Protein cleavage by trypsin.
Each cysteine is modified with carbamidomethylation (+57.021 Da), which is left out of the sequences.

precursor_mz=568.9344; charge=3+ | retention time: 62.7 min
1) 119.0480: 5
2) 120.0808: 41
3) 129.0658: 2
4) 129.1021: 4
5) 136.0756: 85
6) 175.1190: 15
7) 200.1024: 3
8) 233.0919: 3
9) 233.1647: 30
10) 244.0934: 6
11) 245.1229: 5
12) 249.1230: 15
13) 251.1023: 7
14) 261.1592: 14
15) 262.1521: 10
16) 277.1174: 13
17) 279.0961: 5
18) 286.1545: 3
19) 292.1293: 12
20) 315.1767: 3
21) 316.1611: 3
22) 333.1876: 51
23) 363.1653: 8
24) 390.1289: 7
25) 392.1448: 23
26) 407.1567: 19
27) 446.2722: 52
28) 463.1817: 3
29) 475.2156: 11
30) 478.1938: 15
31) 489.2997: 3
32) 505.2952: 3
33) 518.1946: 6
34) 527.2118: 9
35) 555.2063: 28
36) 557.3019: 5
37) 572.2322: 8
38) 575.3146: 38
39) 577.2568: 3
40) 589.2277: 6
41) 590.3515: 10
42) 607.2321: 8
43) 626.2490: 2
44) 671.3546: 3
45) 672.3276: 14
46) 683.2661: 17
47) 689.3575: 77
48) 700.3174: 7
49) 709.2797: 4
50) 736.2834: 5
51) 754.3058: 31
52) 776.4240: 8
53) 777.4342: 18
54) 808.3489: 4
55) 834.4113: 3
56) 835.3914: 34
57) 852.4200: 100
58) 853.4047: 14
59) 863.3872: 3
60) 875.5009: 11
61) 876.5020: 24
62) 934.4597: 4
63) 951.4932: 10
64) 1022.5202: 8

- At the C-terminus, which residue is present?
  It is arginine (R).

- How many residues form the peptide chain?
  It has 14 residues.

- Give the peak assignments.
  y(7) (852.4200), immonium Y (136.0756), y(6) (689.3575), y(4) (446.2722), y(3) (333.1876), immonium F (120.0808), y(5) (575.3146), y(7)-NH3 (835.3914), b(6) (754.3058), b(4) (555.2063), b(3) (392.1448), int. DYQ (407.1567), b(5) (683.2661), y(1) (175.1190), int. DYQA (478.1938), a(2) (249.1230), y(6)-NH3 (672.3276), b(2) (277.1174), int. YQ (292.1293), y(8) (951.4932), y(2) (262.1521), a(4) (527.2118), y(9) (1022.5202), int. YQA (363.1653), int. DY-CO (251.1023), int. NE (244.0934), y(5)-H2O (557.3019), int. DY (279.0961), y(2)-NH3 (245.1229), y(8)-NH3 (934.4597), y(3)-H2O (315.1767), int. QA (200.1024), y(3)-NH3 (316.1611), y(7)-H2O (834.4113)

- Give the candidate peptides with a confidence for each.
  1. FEDYQAVYNEIASR, probability 99%
Likely co-fragmented peptide: FIVWTSAAIK [z=2] - b(2) (261.1592), y(5) (489.2997), y(6) (590.3515), y(7) (776.4240), y(8) (875.5009)